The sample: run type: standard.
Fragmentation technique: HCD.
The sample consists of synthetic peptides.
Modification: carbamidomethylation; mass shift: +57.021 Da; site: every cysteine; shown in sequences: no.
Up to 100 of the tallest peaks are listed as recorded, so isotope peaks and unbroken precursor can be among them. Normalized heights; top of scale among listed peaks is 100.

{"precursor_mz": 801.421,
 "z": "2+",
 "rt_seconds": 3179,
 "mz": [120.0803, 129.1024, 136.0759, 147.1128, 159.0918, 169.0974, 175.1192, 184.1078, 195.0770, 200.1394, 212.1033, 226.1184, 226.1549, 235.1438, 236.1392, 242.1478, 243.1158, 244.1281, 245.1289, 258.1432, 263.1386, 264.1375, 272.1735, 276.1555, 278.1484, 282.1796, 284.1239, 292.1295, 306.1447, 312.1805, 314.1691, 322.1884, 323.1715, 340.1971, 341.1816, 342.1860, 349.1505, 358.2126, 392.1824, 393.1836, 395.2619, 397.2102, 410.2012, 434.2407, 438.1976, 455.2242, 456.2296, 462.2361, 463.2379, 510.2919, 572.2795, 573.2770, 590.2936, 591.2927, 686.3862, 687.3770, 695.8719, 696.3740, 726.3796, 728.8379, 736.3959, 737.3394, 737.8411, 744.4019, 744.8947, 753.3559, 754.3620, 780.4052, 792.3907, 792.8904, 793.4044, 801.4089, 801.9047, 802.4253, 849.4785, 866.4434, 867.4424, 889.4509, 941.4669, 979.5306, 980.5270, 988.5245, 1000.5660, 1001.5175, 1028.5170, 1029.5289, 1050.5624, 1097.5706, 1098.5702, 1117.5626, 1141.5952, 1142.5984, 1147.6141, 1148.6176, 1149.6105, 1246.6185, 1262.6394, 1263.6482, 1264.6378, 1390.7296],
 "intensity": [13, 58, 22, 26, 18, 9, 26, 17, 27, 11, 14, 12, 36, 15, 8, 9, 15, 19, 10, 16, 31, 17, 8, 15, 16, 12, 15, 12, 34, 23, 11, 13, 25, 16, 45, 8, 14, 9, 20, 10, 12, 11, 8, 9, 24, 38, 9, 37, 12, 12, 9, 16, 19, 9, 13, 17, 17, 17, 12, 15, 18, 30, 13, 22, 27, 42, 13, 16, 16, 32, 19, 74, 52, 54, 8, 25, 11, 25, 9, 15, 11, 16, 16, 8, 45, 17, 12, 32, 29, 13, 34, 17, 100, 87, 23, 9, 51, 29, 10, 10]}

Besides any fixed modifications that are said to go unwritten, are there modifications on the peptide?
None.

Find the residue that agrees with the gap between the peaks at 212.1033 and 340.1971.
Delta = 128.0938; match: lysine (K) (residue mass 128.0950).

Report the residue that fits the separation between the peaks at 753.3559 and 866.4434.
They sit 113.0875 apart, and that matches leucine or isoleucine (L/I) (residue mass 113.0841).

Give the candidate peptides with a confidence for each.
NPKDPALLYQWEK 0.99

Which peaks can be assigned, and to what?
y9	1147.6141
y9 iso1	1148.6176
y1-H2O	129.1024
y10	1262.6394
internal PKD	341.1816
y5	753.3559
b4	455.2242
y3	462.2361
y10 iso1	1263.6482
b2-NH3	195.0770
y1	147.1128
b3-NH3	323.1715
y6	866.4434
b4-NH3	438.1976
imm(Y)	136.0759
y12(2+)	744.4019
y4	590.2936
b7	736.3959
imm(W)	159.0918
y11(2+)	695.8719
a2	184.1078
y11(2+) iso1	696.3740
b3	340.1971
y2-H2O	258.1432
y2	276.1555
internal DPA	284.1239
y7	979.5306
b2	212.1033
internal PALLYQ	686.3862
b3-H2O	322.1884
y5 iso1	754.3620
y3 iso1	463.2379
y8	1050.5624
internal PAL	282.1796
y7 iso1	980.5270
internal DPAL	397.2102
y6 iso1	867.4424
y11	1390.7296
y4-H2O	572.2795
b4 iso1	456.2296
internal LYQW	591.2927
internal PKD iso1	342.1860
b8	849.4785